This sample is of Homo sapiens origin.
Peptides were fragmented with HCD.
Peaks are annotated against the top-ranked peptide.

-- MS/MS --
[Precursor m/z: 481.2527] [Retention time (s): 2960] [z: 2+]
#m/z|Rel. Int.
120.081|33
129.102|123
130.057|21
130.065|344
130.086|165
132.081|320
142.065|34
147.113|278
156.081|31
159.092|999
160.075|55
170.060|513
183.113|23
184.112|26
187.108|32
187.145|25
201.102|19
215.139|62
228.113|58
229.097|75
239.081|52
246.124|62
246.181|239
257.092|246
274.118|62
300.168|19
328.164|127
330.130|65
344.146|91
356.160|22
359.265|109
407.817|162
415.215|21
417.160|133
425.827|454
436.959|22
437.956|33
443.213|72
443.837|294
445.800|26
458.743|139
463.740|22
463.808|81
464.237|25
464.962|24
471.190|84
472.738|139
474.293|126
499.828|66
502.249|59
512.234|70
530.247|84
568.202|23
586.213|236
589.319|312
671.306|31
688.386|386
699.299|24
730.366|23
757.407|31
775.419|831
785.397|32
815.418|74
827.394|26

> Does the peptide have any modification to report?
The answer is no.

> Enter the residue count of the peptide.
Residues: 8.

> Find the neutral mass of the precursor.
960.491 Da. Working: subtract the proton mass 1.00728 from the m/z, then multiply by 2.

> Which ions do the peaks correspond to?
147.11 is y1 +K; 246.18 is y2 +V; 359.27 is y3 +I; 474.29 is y4 +D; 589.32 is y5 +D; 688.39 is y6 +V; 775.42 is y7 +S; 274.12 is b2 +WS; 129.10 is y1-H2O; 130.09 is y1-NH3; 757.41 is y7-H2O; 246.12 is a2; 472.74 is precursor-NH3^2; 187.11 is internal SV; 330.13 is internal VDD; 344.15 is internal DDI; 417.16 is internal SVDD; 443.21 is internal VDDI; 159.09 is Imm-W

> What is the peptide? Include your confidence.
1) WSVDDIVK [high, 99%]

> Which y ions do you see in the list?
y1, y2, y3, y4, y5, y6 and y7.